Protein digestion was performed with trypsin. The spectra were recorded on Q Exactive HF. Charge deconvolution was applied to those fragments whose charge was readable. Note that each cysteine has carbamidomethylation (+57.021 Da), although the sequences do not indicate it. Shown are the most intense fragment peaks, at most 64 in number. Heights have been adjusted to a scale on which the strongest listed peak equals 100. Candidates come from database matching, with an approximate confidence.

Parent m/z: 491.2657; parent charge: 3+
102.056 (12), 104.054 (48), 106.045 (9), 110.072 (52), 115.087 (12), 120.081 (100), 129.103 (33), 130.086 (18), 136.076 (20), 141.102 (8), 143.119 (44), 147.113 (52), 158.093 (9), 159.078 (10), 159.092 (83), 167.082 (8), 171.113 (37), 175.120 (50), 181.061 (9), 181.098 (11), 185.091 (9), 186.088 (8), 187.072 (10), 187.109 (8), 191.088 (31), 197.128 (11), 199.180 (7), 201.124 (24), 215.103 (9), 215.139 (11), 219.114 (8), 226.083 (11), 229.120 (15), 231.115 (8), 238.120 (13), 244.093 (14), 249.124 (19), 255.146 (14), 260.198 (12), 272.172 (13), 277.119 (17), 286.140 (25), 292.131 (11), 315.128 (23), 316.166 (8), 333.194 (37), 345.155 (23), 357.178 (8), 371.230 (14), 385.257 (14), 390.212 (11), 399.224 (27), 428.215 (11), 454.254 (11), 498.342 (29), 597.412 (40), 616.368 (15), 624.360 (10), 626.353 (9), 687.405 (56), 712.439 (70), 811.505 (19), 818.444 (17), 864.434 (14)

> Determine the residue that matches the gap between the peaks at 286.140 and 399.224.
gap=113.084; residue=leucine or isoleucine (L/I); residue mass=113.084

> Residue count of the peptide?
14 amino acid residues.

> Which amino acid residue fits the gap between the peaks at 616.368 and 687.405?
For a gap of 71.037, the match is alanine (A), with residue mass 71.037.

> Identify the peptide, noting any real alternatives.
VEGLPSAMANELLK (very high, 99%)

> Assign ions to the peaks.
102.056  immonium E
104.054  immonium M
129.103  y1-H2O
130.086  y1-NH3
147.113  y1
201.124  a2
229.120  b2
260.198  y2
286.140  b3
315.128  ANE internal
357.178  NEL internal
371.230  a4
399.224  b4
428.215  ANEL internal
616.368  y5
687.405  y6
818.444  y7